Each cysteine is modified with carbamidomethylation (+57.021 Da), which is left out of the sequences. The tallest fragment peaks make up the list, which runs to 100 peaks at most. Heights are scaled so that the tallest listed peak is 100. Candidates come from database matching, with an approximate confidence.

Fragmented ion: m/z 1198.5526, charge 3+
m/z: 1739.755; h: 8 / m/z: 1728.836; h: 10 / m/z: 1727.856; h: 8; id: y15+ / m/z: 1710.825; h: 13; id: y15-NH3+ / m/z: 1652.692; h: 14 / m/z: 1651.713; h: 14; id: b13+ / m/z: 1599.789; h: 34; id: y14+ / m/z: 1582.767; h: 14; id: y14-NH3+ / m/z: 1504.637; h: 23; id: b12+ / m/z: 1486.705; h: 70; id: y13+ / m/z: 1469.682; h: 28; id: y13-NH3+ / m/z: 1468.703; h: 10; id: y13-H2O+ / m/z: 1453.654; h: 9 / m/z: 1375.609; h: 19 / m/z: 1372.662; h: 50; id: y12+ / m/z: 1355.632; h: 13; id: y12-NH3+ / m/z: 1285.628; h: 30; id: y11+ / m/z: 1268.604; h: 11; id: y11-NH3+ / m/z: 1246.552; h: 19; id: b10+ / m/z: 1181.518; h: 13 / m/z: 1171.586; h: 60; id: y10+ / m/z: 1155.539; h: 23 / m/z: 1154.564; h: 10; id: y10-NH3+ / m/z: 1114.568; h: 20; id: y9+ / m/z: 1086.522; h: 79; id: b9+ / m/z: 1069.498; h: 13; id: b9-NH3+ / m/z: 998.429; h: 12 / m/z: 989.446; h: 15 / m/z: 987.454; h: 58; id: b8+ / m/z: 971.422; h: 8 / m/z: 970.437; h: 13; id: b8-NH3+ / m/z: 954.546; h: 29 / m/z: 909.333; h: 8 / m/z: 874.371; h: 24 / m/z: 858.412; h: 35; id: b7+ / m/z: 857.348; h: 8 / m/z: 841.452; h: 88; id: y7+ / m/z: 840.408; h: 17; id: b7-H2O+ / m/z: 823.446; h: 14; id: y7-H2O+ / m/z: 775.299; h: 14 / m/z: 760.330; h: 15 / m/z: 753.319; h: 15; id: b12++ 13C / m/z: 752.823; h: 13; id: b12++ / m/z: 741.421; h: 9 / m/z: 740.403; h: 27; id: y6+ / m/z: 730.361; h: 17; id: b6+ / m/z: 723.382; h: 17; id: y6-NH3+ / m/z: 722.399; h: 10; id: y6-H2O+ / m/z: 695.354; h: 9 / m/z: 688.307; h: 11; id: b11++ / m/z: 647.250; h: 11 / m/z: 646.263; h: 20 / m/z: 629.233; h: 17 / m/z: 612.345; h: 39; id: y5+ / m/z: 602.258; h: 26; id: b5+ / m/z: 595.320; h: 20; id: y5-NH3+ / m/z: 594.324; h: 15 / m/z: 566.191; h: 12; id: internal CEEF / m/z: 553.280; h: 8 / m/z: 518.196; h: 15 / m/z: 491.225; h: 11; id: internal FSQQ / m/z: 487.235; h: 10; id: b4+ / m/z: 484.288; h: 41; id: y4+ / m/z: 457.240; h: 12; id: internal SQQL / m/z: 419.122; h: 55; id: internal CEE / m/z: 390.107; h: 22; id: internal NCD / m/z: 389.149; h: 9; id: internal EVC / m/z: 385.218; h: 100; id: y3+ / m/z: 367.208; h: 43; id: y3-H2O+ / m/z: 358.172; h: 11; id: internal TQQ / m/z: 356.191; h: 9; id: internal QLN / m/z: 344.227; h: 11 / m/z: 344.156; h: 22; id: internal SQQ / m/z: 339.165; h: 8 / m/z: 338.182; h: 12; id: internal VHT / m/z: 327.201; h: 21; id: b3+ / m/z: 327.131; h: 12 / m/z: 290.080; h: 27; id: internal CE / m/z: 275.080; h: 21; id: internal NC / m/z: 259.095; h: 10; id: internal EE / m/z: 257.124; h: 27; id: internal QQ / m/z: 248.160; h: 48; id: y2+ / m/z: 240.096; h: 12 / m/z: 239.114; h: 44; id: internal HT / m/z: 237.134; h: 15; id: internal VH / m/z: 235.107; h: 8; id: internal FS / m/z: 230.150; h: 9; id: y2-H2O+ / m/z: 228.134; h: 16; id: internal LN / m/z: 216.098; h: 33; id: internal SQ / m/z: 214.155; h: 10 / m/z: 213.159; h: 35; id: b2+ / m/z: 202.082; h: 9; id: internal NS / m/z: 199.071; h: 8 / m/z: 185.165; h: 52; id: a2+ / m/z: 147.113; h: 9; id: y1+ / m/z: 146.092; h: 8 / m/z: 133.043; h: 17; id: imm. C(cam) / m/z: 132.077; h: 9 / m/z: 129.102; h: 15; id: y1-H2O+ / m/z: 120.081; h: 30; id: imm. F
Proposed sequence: VLNCDKQEVCEEFSQQLNSNGCITQQVHTK
Confidence: almost certain, 99%
Modifications: only the fixed ones | Chemical formula: C147H237N45O54S3 | Bonds covered: 26 of 29 | Source protein: Pregnancy zone protein (PZP, P20742) | Species: Homo sapiens | Stretches of unproven order: V1-L2, S14-Q15, C22-I23

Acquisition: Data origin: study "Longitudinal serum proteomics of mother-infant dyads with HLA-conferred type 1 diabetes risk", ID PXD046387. Sample species: Homo sapiens. Sample details: material: serum; clinical group: HLA-conferred type 1 diabetes risk; time: time of delivery. The protease here was trypsin. Acquired on Q Exactive HF with HCD.